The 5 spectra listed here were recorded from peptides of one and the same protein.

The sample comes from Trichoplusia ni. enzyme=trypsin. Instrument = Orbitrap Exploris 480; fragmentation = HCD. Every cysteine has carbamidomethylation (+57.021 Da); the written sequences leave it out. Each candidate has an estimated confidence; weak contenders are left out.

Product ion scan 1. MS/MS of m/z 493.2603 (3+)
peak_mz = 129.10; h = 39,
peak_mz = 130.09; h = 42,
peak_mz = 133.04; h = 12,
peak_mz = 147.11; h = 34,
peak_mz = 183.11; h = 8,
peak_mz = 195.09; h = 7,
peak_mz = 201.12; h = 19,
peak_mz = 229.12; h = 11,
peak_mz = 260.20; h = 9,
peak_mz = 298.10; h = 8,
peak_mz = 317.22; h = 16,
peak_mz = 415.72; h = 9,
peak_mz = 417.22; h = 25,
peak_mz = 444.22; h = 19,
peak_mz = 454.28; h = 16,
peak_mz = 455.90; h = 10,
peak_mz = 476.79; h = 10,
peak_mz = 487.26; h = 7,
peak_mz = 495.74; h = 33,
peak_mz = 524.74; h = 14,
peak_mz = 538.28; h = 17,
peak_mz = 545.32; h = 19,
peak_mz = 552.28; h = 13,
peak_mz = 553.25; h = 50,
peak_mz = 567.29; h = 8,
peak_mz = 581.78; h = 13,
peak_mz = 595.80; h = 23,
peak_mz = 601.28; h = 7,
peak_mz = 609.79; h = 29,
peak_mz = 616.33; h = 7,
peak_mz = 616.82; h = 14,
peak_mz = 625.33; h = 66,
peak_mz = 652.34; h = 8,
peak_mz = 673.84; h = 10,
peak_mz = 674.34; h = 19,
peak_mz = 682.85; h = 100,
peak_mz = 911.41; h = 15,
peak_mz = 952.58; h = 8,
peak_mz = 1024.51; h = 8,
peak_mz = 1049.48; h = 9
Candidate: LDCHLRTQHGIK (near certain, 99%)
What each peak is:
129.10  y1-18
130.09  y1-17
133.04  imm(C(cam))
147.11  y1
195.09  int. HG
201.12  a2
229.12  b2
260.20  y2
298.10  int. CH
317.22  y3
417.22  y10^3
454.28  y4
476.79  y8^2
487.26  parent-18^3
545.32  y9^2
567.29  int. CHLR
601.28  b10-17^2
609.79  b10^2
616.33  y10-18^2
616.82  y10-17^2
625.33  y10^2
673.84  y11-18^2
674.34  y11-17^2
682.85  y11^2

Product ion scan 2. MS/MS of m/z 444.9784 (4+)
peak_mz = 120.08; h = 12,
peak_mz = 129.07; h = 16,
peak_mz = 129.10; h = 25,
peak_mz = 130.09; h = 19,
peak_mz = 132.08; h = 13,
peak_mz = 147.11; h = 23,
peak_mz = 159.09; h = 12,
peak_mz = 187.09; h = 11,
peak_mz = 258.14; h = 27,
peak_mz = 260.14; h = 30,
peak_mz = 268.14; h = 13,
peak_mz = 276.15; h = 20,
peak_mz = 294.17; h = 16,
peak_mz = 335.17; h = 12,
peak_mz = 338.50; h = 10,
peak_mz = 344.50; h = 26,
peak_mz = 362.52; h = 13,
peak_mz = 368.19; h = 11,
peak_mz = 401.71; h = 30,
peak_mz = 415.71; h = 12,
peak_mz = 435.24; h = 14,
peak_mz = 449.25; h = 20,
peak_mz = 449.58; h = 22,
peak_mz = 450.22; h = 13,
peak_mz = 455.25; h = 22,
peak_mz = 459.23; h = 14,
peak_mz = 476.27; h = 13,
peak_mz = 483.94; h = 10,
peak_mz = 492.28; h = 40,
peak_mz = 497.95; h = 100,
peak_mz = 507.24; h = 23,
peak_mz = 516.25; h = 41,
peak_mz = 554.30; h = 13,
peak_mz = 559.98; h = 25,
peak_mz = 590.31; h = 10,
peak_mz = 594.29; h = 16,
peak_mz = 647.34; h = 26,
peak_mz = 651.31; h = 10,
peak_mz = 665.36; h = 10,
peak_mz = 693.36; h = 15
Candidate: RHVNWHSNVGNSIEK (near certain, 99%)
What each peak is:
129.10  y1-18
130.09  y1-17
147.11  y1
159.09  imm(W)
258.14  y2-18
276.15  y2
294.17  b2
344.50  b8^3
415.71  b6^2
450.22  b7-18^2
459.23  b7^2
476.27  y4
507.24  b8-18^2
516.25  b8^2
590.31  y5
594.29  b10^2
647.34  y6
651.31  b11^2
665.36  a5
693.36  b5

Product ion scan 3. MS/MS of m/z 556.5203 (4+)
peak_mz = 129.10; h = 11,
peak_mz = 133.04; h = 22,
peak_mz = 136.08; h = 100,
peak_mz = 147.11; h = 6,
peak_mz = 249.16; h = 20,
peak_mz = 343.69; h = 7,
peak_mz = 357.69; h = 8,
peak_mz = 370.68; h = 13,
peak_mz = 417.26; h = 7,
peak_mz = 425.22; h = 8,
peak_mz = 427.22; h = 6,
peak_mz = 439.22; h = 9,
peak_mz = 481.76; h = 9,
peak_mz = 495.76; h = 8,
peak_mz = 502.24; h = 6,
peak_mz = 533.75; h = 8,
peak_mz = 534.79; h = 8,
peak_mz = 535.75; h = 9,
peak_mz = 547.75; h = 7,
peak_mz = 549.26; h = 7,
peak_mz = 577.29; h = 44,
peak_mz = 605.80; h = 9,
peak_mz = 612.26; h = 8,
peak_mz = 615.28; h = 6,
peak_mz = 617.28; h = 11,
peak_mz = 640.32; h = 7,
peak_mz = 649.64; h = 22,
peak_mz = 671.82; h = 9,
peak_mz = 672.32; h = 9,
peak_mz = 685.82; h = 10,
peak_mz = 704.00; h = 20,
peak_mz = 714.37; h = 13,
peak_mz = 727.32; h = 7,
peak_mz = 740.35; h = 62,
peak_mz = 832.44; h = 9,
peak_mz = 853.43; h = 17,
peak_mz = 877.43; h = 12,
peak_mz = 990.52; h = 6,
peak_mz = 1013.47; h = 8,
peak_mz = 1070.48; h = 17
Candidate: IYHRTVGYYGCIYCNRK (near certain, 99%)
What each peak is:
129.10  y1-18
133.04  imm(C(cam))
136.08  imm(Y)
147.11  y1
249.16  a2
370.68  y5^2
417.26  y3
427.22  y6^2
495.76  b8^2
535.75  y8^2
577.29  y4
605.80  b10^2
617.28  y9^2
649.64  y15^3
685.82  b11^2
704.00  y16^3
727.32  y11^2
740.35  y5
853.43  y6
990.52  b8
1013.47  y7
1070.48  y8

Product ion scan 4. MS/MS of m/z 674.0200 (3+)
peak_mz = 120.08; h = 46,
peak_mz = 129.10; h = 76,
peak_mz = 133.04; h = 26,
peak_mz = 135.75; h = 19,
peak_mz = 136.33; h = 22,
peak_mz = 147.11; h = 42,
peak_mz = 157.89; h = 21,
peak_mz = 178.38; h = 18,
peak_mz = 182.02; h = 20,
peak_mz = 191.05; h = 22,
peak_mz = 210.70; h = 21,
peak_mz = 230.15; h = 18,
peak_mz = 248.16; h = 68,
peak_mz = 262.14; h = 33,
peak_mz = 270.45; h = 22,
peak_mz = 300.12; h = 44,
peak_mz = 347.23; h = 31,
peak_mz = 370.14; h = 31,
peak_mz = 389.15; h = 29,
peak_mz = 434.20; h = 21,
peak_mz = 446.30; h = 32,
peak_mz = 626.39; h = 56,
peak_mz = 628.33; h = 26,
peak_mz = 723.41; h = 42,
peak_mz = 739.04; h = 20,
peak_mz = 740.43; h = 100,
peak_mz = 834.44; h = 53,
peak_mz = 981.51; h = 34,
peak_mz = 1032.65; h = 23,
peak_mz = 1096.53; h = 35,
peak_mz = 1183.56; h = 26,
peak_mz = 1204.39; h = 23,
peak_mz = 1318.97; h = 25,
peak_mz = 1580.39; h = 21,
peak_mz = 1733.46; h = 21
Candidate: KLEVGVNPSDFCEVVVTK (near certain, 99%)
What each peak is:
120.08  imm(F)
129.10  y1-18
133.04  imm(C(cam))
147.11  y1
230.15  y2-18
248.16  y2
300.12  int. PSD
347.23  y3
389.15  int. CEV
446.30  y4
626.39  b6
723.41  b7-17
740.43  b7
834.44  y7
981.51  y8
1096.53  y9
1183.56  y10

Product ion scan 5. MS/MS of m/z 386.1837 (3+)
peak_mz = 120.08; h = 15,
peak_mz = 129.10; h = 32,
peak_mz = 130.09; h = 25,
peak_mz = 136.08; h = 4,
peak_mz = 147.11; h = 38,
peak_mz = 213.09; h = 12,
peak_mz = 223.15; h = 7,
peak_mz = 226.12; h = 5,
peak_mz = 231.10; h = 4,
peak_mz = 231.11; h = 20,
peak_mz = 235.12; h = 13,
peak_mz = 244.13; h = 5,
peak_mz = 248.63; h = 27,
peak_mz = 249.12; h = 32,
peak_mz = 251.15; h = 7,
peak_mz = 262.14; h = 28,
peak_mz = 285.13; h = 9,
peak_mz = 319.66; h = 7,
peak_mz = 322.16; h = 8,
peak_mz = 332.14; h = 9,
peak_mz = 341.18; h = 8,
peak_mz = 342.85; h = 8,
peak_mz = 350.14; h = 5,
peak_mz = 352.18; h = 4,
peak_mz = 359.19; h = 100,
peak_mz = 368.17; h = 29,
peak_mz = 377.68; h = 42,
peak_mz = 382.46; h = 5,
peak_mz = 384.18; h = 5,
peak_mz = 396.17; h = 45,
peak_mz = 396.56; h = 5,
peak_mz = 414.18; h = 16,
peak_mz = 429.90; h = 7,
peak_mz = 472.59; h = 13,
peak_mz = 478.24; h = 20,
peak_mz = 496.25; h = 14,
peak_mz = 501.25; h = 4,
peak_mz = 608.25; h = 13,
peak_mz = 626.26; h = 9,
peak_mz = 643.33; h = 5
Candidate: HLSYHEENK (near certain, 99%)
What each peak is:
129.10  y1-18
130.09  y1-17
136.08  imm(Y)
147.11  y1
223.15  a2
244.13  y2-17
251.15  b2
319.66  b5^2
384.18  b6^2
501.25  b4

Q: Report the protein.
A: Zinc finger protein Xfin-like (LOC113492953, A0A7E5VE32).